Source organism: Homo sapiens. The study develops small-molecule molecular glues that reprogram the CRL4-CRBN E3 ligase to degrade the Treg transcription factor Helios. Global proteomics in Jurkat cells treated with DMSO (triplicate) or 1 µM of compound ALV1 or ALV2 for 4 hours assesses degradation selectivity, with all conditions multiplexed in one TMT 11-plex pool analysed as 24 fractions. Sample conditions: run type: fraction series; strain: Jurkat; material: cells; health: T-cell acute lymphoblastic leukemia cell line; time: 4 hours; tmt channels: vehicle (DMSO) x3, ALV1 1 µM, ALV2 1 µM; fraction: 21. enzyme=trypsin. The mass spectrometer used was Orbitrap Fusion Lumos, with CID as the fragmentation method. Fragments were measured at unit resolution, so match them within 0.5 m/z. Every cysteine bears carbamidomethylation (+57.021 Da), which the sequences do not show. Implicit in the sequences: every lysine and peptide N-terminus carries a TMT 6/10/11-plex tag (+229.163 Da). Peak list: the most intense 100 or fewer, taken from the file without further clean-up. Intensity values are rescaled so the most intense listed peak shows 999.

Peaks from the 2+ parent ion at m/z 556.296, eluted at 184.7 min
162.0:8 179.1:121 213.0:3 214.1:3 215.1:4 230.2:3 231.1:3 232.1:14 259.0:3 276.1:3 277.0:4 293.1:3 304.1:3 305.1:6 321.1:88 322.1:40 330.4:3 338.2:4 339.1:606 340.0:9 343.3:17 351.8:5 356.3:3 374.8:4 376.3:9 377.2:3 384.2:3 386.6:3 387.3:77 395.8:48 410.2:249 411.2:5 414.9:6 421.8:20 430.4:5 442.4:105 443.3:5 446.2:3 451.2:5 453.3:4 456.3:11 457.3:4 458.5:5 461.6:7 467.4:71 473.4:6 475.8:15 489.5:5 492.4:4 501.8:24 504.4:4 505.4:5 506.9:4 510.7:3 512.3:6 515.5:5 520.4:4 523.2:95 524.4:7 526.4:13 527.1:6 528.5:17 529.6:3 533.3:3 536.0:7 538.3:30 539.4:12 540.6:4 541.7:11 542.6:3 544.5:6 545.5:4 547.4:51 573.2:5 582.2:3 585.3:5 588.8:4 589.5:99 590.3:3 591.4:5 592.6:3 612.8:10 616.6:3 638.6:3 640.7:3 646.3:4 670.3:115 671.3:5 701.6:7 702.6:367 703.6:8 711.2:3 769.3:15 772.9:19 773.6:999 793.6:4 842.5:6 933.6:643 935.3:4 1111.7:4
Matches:
1) LVFLACC (confidence 99%)
Intensity explained: 83% | Backbone bonds with an ion: 5 of 6 | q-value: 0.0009 | Protein's organism: Homo sapiens | Measured neutral mass: 1110.577 Da | Cleavage: one end was not made by the enzyme | Residues the ladder does not order: L1-V2
Fragment matches:
mz,ion
179.1,y1
321.1,y2-H2O
339.1,y2
410.2,y3
411.2,y3 13C
442.4,b2
443.3,b2 13C
523.2,y4
547.4,precursor-H2O²⁺
589.5,b3
590.3,b3 13C
670.3,y5
671.3,y5 13C
702.6,b4
703.6,b4 13C
773.6,b5
933.6,b6